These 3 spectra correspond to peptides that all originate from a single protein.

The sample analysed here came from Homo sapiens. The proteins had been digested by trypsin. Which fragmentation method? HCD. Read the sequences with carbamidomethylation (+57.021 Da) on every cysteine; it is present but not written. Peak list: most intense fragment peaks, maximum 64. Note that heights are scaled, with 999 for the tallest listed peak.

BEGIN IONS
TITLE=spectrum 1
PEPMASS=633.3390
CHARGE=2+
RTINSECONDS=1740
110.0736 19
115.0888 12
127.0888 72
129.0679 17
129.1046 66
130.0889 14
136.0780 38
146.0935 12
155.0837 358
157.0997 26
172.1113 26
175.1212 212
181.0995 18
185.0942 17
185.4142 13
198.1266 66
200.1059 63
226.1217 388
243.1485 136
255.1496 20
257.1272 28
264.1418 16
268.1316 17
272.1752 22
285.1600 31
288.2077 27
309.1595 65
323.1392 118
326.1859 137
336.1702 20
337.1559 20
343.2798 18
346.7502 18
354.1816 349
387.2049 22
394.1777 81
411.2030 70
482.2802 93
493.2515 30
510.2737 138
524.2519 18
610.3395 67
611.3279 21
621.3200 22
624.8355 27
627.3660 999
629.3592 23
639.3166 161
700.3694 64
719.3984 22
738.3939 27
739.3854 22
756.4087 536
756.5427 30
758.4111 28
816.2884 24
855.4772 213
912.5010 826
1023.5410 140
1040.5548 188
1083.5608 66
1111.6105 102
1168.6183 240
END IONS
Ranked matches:
  PGAQGVEPQNLR (0.99)
Annotated peaks: y5+ at 627.3660, y8+ at 912.5010, y6+ at 756.4087, b3+ at 226.1217, b2+ at 155.0837, b4+ at 354.1816, y11+ at 1168.6183, y7+ at 855.4772, y1+ at 175.1212, y9+ at 1040.5548, b7+ at 639.3166, y9-NH3+ at 1023.5410, b6+ at 510.2737, a4+ at 326.1859, y10+ at 1111.6105, a6+ at 482.2802, b5-NH3+ at 394.1777, a2+ at 127.0888, b5+ at 411.2030, y5-NH3+ at 610.3395, a3+ at 198.1266, int GV-CO at 129.1046, int AQ at 200.1059, int QGV at 285.1600, b6-NH3+ at 493.2515, int GAQ at 257.1272, y6-H2O+ at 738.3939, y2+ at 288.2077, int AQ-CO at 172.1113, int GV at 157.0997, y6-NH3+ at 739.3854, b4-H2O+ at 336.1702, b4-NH3+ at 337.1559, int GA at 129.0679

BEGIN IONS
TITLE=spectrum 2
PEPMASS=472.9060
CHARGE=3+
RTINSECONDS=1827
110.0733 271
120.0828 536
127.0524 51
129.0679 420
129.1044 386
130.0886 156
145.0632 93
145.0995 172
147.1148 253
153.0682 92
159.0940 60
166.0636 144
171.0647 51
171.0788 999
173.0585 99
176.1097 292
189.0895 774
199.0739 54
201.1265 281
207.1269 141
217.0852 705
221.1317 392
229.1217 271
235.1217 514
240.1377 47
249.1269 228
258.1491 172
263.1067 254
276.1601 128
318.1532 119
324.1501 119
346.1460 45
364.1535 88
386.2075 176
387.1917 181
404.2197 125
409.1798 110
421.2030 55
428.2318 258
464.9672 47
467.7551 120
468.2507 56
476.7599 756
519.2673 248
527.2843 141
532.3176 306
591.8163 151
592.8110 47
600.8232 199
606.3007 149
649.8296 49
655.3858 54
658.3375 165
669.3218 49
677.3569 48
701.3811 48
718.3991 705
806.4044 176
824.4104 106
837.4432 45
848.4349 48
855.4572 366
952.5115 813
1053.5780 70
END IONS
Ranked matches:
  TDFTPHWKQEK (0.99)
Annotated peaks: y7+ at 952.5115, a2+ at 189.0895, y7++ at 476.7599, y5+ at 718.3991, b2+ at 217.0852, imm. F at 120.0828, int PH at 235.1217, int FT-CO at 221.1317, y1-H2O+ at 129.1044, y6+ at 855.4572, y4+ at 532.3176, imm. H at 110.0733, y6++ at 428.2318, int DF at 263.1067, y1+ at 147.1148, int FT at 249.1269, y9++ at 600.8232, y3-NH3+ at 387.1917, y3-H2O+ at 386.2075, int PHWKQE at 806.4044, y2-H2O+ at 258.1491, y10++ at 658.3375, y1-NH3+ at 130.0886, y9-H2O++ at 591.8163, int PH-CO at 207.1269, y8++ at 527.2843, y2+ at 276.1601, y3+ at 404.2197, y7-H2O++ at 467.7551, int HW at 324.1501, b3+ at 364.1535, imm. W at 159.0940, y7-NH3++ at 468.2507, int PHW at 421.2030, b2-H2O+ at 199.0739, y10-NH3++ at 649.8296, y5-NH3+ at 701.3811, int PHWKQ at 677.3569, y6-H2O+ at 837.4432, b3-H2O+ at 346.1460

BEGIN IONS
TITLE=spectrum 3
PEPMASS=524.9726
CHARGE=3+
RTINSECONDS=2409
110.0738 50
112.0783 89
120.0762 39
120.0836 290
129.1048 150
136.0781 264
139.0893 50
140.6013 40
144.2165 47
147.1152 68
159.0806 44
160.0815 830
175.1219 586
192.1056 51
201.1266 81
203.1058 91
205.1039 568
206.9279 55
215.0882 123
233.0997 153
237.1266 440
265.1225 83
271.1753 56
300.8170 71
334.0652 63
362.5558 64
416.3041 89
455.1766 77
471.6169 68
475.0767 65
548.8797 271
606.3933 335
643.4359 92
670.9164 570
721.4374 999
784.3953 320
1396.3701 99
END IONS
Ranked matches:
  MTEDALRLNLLKR (0.99)
Annotated peaks: y12++ at 721.4374, y1+ at 175.1219, y11++ at 670.9164, a2+ at 205.1039, y10++ at 606.3933, y9++ at 548.8797, b2+ at 233.0997, b2-H2O+ at 215.0882, y5+ at 643.4359, y3+ at 416.3041

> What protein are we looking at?
Transcriptional repressor p66-beta (GATAD2B, Q8WXI9).

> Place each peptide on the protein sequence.
MTEDALRLNLLKR (4-16), PGAQGVEPQNLR (229-240), TDFTPHWKQEK (425-435).

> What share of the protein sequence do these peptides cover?
Residues covered: 36; residues in the protein: 593; coverage: 6%.